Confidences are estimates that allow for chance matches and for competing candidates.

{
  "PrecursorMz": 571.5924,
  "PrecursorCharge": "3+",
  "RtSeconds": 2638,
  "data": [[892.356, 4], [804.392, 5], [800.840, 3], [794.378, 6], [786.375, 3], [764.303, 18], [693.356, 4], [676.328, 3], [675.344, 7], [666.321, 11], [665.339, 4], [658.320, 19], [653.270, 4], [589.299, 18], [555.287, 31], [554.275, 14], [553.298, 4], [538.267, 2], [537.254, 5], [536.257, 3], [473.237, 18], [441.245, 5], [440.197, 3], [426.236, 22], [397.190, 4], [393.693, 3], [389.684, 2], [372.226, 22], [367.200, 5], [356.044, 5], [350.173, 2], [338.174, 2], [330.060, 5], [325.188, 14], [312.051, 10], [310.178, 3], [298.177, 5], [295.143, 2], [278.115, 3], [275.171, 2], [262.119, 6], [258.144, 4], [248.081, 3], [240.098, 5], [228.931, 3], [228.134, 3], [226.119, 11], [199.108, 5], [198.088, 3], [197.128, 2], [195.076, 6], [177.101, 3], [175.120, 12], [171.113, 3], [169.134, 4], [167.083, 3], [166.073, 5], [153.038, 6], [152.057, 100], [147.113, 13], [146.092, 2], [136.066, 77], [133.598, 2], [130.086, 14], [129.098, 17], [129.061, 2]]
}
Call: TPVQYSQQQNS[+79.9663]PQK (prob. 0.99)
Mods: phosphorylation on S11; Precursor error: -0.8 ppm; Explained intensity: 34%; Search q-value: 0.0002; Protein: Proliferation marker protein Ki-67 (MKI67, P46013); Position in protein: 347-360; Species: Homo sapiens; Precursor neutral mass: 1711.755 Da
Peak labels:
y1-17	130.086
y1	147.113
a2	171.113
b2	199.108
y2-17	258.144
y2	275.171
b3	298.177
int(PVQ)	325.188
y3	372.226
b4	426.236
y4-98	441.245
y5-98	555.287
b5	589.299
y5	653.270
b6-18	658.320
b6	676.328
y6-17	764.303
b7-18	786.375
b7	804.392
y7-17	892.356

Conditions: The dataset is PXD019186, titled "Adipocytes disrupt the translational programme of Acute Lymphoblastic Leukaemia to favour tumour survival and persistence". Derived from Homo sapiens. Sample conditions: strain: Nalm-6; material: leukaemia cells isolated from co-culture; health: acute lymphoblastic leukaemia; medium: RPMI 1640 with 10% FBS; extract: phosphopeptides (TiO2 enrichment). Digestion protease: trypsin. Mass spectrometer used: Q Exactive.